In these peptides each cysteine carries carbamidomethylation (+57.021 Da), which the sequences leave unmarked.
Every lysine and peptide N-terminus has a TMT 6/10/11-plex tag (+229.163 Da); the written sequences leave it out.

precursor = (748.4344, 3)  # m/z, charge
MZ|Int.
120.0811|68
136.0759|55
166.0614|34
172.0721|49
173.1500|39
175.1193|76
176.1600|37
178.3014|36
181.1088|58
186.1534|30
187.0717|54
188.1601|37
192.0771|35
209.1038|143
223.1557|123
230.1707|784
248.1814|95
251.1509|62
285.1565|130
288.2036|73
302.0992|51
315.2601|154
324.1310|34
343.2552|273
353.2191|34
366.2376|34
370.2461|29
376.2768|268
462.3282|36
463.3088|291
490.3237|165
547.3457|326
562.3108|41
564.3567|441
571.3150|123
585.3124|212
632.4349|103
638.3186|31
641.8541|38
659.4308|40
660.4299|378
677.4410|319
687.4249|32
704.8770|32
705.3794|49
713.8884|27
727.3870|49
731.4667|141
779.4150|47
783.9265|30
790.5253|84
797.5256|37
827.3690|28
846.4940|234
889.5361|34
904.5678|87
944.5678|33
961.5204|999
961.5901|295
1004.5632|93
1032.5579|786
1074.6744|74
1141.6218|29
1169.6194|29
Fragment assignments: b7 961.5204, b8 1032.5579, intact tag 230.1707, y3 564.3567, b4 660.4299, b3 547.3457, y4 677.4410, y7 961.5901, y2 463.3088, b1 343.2552, y1 376.2768, b6 846.4940, b9²⁺ 585.3124, b2 490.3237, a1 315.2601, internal-AH 209.1038, b5 731.4667, internal-IGN 285.1565, y2-H2O²⁺ 223.1557, a4 632.4349, a8 1004.5632, y6 904.5678, y5 790.5253, y8 1074.6744, F immonium 120.0811, internal-HI 251.1509, internal-AH-CO 181.1088, internal-AD 187.0717, internal-ADD 302.0992, internal-GN 172.0721, b12²⁺ 727.3870, y4-H2O 659.4308, b10²⁺ 641.8541, a2 462.3282, internal-DAH 324.1310, y7-NH3 944.5678, b13²⁺ 783.9265, b9 1169.6194, a9 1141.6218
Peptide candidates:
#1 IFGIADDAHIGNLLTSK (99%)
Molecular formula: C96[13C]8H169N23[15N]2O29
Precursor mass error: +3.9 ppm
Intensity explained: 87%
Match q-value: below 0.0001
Organism: Mus musculus
Precursor neutral mass: 2242.281 Da

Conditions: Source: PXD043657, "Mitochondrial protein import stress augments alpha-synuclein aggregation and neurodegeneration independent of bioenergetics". Organism of origin: Mus musculus. Recorded for this sample: material: spinal cord, Triton X-100 insoluble fraction; extract: 0.5% Triton X-100 insoluble fraction. Enzyme used for proteolysis: trypsin. Recorded on Orbitrap Fusion Lumos.